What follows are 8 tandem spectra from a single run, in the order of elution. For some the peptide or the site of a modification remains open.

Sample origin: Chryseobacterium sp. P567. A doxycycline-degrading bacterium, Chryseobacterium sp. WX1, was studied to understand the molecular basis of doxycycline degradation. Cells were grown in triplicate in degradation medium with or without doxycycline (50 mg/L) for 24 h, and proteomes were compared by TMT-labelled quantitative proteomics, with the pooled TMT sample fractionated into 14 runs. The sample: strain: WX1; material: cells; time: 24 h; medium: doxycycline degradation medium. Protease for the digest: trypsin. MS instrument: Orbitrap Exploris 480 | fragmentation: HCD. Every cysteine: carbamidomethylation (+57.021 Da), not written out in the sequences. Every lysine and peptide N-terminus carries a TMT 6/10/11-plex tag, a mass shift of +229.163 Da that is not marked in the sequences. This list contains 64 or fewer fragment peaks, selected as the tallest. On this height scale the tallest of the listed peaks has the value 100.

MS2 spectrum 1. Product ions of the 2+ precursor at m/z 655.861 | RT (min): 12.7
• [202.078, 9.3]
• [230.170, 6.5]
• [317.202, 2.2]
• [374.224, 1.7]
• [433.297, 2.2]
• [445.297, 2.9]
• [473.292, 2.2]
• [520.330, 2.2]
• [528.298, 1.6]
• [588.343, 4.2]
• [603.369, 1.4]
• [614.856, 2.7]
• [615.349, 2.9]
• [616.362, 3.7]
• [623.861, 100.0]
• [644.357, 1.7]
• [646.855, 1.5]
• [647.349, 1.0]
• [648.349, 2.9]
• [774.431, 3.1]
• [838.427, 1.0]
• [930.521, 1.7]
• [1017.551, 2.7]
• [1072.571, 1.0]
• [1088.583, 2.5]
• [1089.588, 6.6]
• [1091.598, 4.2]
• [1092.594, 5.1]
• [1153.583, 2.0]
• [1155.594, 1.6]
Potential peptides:
  SGVGNM[Oxidation]SGK (90%)
Assigned peaks: 433.297 y2; 520.330 y3; 838.427 y6; 317.202 b1; 374.224 b2; 473.292 b3; 644.357 b5; 603.369 y4-CH4SO; 774.431 y6-CH4SO; 930.521 y8-CH4SO; 445.297 a3; 616.362 a5; 623.861 precursor-CH4SO++; 646.855 precursor-H2O++; 647.349 precursor-NH3++; 230.170 whole tag

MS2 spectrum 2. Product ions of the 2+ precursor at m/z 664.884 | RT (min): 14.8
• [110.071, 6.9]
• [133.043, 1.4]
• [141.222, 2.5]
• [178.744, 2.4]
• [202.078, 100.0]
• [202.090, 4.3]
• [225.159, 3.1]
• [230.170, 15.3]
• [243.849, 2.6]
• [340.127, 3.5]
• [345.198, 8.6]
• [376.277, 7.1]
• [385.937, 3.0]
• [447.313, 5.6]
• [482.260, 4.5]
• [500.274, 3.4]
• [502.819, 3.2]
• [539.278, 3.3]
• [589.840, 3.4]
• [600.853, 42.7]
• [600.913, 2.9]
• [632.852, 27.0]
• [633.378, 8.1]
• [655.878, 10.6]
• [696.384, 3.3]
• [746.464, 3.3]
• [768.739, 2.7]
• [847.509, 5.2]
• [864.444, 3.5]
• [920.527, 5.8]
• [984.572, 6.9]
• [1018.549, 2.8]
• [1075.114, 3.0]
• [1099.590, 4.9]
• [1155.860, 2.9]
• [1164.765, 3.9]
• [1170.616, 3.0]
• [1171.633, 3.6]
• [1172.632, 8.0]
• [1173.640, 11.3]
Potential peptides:
  DHTLGEAK (99%)
Assigned peaks: 376.277 y1; 447.313 y2; 633.378 y4; 746.464 y5; 847.509 y6; 984.572 y7; 345.198 b1; 482.260 b2; 696.384 b4; 864.444 b6-H2O; 655.878 precursor-H2O++; 110.071 Imm-H; 230.170 whole tag

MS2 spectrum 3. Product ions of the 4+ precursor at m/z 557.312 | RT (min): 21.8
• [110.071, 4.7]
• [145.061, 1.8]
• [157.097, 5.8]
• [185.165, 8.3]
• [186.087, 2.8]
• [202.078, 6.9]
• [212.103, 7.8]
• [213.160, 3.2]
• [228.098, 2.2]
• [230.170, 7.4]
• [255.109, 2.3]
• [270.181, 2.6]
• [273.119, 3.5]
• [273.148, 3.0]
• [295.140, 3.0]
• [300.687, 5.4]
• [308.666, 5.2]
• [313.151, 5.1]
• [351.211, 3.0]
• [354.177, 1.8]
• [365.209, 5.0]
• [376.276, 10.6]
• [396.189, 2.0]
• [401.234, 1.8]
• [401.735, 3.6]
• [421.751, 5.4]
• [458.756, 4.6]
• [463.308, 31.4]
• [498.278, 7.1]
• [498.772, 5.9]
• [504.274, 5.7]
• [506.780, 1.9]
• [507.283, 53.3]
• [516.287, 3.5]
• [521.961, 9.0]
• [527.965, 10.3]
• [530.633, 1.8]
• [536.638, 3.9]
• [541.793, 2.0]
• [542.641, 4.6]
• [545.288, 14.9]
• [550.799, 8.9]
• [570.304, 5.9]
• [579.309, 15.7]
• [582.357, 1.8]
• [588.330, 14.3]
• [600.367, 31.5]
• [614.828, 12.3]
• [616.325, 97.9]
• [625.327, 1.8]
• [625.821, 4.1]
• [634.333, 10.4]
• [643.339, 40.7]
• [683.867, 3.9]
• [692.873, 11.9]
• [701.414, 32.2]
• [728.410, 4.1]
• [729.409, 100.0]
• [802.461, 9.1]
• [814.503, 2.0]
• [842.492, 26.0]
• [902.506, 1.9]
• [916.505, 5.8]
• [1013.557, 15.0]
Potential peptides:
  GNSGAIIVGAGSPNTTHSK (99%)
Assigned peaks: 376.276 y1; 463.308 y2; 600.367 y3; 300.687 y3++; 701.414 y4; 351.211 y4++; 802.461 y5; 401.735 y5++; 916.505 y6; 458.756 y6++; 1013.557 y7; 507.283 y7++; 550.799 y8++; 579.309 y9++; 614.828 y10++; 643.339 y11++; 692.873 y12++; 401.234 b2; 545.288 b4; 616.325 b5; 729.409 b6; 842.492 b7; 582.357 y3-H2O; 498.278 y7-H2O++; 498.772 y7-NH3++; 541.793 y8-H2O++; 570.304 y9-H2O++; 634.333 y11-H2O++; 683.867 y12-H2O++; 588.330 a5; 814.503 a7; 145.061 int(SG); 157.097 int(VG); 185.165 int(IV-CO); 186.087 int(GAG); 212.103 int(PN); 213.160 int(IV); 270.181 int(IVG); 273.119 int(GAGS); 295.140 int(PNT-H2O); 313.151 int(PNT); 110.071 Imm-H; 230.170 whole tag

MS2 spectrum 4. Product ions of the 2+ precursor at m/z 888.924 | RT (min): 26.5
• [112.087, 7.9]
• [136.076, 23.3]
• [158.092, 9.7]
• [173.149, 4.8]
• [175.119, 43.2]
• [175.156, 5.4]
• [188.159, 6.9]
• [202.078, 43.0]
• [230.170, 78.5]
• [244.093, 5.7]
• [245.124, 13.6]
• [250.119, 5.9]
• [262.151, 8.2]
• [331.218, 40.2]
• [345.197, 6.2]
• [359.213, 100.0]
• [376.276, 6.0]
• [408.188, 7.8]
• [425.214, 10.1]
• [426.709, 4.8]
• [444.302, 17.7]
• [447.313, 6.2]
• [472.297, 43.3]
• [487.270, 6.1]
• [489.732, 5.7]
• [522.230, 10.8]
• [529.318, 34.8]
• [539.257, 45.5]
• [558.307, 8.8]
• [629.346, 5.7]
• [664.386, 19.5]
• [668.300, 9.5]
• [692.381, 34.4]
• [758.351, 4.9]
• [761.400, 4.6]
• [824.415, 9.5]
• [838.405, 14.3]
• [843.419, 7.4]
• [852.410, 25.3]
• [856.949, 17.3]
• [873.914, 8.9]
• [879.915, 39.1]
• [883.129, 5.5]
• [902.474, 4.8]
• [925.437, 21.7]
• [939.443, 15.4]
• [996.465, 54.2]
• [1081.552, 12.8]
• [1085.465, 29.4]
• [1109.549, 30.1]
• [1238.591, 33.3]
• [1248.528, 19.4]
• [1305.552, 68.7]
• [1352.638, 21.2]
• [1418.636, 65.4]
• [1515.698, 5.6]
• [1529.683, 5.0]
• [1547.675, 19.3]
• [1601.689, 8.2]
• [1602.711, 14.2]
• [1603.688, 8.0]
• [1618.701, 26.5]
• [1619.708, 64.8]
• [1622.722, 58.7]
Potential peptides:
  ELGYCSGIENYSR (99%)
Assigned peaks: 175.119 y1; 262.151 y2; 425.214 y3; 539.257 y4; 668.300 y5; 838.405 y7; 925.437 y8; 1085.465 y9; 1248.528 y10; 1305.552 y11; 1418.636 y12; 359.213 b1; 472.297 b2; 529.318 b3; 692.381 b4; 852.410 b5; 939.443 b6; 996.465 b7; 1109.549 b8; 1238.591 b9; 1352.638 b10; 1515.698 b11; 158.092 y1-NH3; 245.124 y2-NH3; 408.188 y3-NH3; 522.230 y4-NH3; 331.218 a1; 444.302 a2; 664.386 a4; 824.415 a5; 1081.552 a8; 879.915 precursor-H2O++; 244.093 int(EN); 112.087 Imm-R-NH3; 136.076 Imm-Y; 230.170 whole tag
Looks chimeric with: DAAAATTAAGAEVAK (2+), giving 376.276 y1; 447.313 y2; 487.270 b3; 558.307 b4; 629.346 b5; 902.474 b8

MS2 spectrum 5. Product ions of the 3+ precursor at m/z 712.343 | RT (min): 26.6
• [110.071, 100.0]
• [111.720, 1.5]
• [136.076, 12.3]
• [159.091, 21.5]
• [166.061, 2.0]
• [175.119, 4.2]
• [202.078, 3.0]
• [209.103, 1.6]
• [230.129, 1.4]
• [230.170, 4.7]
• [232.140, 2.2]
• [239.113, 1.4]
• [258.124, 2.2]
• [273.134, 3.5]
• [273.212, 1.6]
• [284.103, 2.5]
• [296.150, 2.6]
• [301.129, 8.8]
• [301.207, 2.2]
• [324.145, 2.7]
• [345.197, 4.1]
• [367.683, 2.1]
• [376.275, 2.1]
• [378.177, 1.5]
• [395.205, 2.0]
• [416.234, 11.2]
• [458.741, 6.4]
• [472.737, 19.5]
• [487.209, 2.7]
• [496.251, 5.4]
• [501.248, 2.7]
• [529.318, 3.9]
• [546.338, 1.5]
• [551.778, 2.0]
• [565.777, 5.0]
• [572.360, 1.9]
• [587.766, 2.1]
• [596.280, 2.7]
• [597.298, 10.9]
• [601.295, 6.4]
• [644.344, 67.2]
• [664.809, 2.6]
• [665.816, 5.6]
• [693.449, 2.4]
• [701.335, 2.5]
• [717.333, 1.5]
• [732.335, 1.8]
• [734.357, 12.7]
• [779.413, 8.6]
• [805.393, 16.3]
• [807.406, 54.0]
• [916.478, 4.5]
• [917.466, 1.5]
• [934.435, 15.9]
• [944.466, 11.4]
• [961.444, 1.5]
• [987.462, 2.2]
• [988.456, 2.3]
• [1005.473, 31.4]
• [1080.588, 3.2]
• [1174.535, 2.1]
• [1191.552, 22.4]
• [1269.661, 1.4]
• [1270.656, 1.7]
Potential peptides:
  ADIDYHWAEAHTTYGR (99%)
Assigned peaks: 175.119 y1; 232.140 y2; 395.205 y3; 496.251 y4; 597.298 y5; 734.357 y6; 367.683 y6++; 805.393 y7; 934.435 y8; 1005.473 y9; 1191.552 y10; 596.280 y10++; 664.809 y11++; 301.207 b1; 416.234 b2; 529.318 b3; 644.344 b4; 807.406 b5; 944.466 b6; 472.737 b6++; 565.777 b7++; 601.295 b8++; 665.816 b9++; 701.335 b10++; 378.177 y3-NH3; 717.333 y6-NH3; 987.462 y9-H2O; 988.456 y9-NH3; 1174.535 y10-NH3; 587.766 y10-NH3++; 273.212 a1; 779.413 a5; 916.478 a6; 209.103 int(AH); 230.129 int(WA-CO); 239.113 int(HT); 258.124 int(WA); 273.134 int(YH-CO); 296.150 int(HW-CO); 301.129 int(YH); 324.145 int(HW); 487.209 int(YHW); 110.071 Imm-H; 136.076 Imm-Y; 159.091 Imm-W; 230.170 whole tag

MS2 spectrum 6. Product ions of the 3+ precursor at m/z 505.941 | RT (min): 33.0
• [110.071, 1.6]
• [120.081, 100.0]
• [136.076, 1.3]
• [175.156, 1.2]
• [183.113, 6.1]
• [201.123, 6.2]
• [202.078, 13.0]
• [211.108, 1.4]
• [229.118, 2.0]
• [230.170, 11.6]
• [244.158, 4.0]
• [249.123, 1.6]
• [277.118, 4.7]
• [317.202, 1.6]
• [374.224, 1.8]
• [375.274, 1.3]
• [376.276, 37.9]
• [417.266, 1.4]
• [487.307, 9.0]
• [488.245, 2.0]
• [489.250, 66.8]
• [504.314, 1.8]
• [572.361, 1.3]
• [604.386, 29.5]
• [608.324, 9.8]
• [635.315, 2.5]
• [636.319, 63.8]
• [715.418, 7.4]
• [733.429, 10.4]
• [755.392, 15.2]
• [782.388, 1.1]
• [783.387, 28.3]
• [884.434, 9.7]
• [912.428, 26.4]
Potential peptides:
  SGDFFEVEK (99%)
Assigned peaks: 376.276 y1; 604.386 y3; 733.429 y4; 317.202 b1; 374.224 b2; 489.250 b3; 636.319 b4; 783.387 b5; 912.428 b6; 487.307 y2-H2O; 244.158 y2-H2O++; 715.418 y4-H2O; 608.324 a4; 755.392 a5; 884.434 a6; 201.123 int(EV-CO); 211.108 int(EV-H2O); 229.118 int(EV); 249.123 int(FE-CO); 277.118 int(FE); 120.081 Imm-F; 230.170 whole tag

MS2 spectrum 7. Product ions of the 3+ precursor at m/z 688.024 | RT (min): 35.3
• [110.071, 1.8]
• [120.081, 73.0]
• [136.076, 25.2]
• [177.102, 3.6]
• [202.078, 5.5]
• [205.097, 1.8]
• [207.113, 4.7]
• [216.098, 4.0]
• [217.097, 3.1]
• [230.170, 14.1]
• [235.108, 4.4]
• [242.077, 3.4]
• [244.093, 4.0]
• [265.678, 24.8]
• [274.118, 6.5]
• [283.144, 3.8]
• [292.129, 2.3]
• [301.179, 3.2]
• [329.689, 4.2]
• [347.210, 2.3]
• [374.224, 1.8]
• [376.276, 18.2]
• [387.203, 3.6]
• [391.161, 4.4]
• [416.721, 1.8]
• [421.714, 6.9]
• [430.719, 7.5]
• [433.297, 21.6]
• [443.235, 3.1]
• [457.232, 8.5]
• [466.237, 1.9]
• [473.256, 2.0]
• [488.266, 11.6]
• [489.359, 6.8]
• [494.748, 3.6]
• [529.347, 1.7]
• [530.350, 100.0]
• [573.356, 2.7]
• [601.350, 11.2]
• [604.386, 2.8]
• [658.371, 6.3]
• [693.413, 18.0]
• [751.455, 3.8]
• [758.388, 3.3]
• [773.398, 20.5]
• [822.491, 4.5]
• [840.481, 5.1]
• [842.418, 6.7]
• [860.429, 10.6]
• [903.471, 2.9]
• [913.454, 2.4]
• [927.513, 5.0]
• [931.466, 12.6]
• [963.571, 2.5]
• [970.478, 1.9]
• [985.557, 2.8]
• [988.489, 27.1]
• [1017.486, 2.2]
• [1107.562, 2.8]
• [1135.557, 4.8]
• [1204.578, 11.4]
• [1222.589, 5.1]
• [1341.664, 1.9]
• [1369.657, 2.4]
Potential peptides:
  SGNLGDASGFSFYPGK (55%)
  SGNLGDSAGFSFYPGK (45%)
Assigned peaks, taking the likeliest candidate: 376.276 y1; 433.297 y2; 530.350 y3; 265.678 y3++; 693.413 y4; 347.210 y4++; 840.481 y5; 927.513 y6; 374.224 b2; 488.266 b3; 601.350 b4; 658.371 b5; 773.398 b6; 931.466 b8; 988.489 b9; 1135.557 b10; 1222.589 b11; 1369.657 b12; 913.454 b8-H2O; 970.478 b9-H2O; 1204.578 b11-H2O; 573.356 a4; 903.471 a8; 1107.562 a10; 1341.664 a12; 177.102 int(GF-CO); 205.097 int(GF); 207.113 int(FS-CO); 216.098 int(ASG); 217.097 int(FS-H2O); 235.108 int(FS); 244.093 int(GDA); 274.118 int(SGF-H2O); 292.129 int(SGF); 120.081 Imm-F; 136.076 Imm-Y; 230.170 whole tag

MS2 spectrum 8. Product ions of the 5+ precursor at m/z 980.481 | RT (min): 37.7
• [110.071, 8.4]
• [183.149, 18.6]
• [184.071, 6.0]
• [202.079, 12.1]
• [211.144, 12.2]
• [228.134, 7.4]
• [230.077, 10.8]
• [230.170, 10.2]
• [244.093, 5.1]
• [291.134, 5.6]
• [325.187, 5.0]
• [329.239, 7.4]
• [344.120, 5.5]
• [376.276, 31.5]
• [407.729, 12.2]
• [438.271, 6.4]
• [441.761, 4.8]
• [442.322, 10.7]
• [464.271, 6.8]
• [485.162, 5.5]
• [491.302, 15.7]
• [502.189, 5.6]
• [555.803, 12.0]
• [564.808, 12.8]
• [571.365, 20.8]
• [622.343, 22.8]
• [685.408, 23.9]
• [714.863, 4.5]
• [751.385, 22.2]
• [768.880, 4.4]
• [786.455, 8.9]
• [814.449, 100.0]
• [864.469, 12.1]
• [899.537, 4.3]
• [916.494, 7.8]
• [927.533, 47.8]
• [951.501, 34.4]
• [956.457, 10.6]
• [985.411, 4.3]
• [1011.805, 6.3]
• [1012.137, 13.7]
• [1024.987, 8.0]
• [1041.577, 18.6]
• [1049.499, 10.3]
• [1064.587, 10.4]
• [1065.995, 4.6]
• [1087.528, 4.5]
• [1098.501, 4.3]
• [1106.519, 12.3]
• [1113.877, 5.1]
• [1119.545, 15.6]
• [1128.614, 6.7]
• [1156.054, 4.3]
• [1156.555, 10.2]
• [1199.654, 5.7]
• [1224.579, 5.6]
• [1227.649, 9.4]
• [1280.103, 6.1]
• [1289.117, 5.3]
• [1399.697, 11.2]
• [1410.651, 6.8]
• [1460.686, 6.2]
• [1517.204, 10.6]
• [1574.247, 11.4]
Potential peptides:
  VLENEINSANDNPIINVEDQHVYHGGNFHGDYISLEMDK (99%)
Assigned peaks: 376.276 y1; 491.302 y2; 622.343 y3; 751.385 y4; 864.469 y5; 951.501 y6; 1064.587 y7; 1227.649 y8; 1399.697 y10; 768.880 y11++; 956.457 y15++; 1024.987 y16++; 1106.519 y17++; 1156.054 y18++; 1224.579 y19++; 1410.651 y22++; 1517.204 y24++; 1011.805 y24+++; 1049.499 y25+++; 1119.545 y27+++; 329.239 b1; 442.322 b2; 571.365 b3; 685.408 b4; 814.449 b5; 927.533 b6; 1041.577 b7; 1128.614 b8; 1199.654 b9; 1280.103 y20-NH3++; 786.455 a5; 899.537 a6; 183.149 int(PI-CO); 211.144 int(PI); 228.134 int(IN); 230.077 int(ND); 244.093 int(EN); 325.187 int(NPI); 344.120 int(NDN); 438.271 int(NPII); 110.071 Imm-H; 230.170 whole tag; 1012.137 y24+++ M+1; 1156.555 y18++ M+1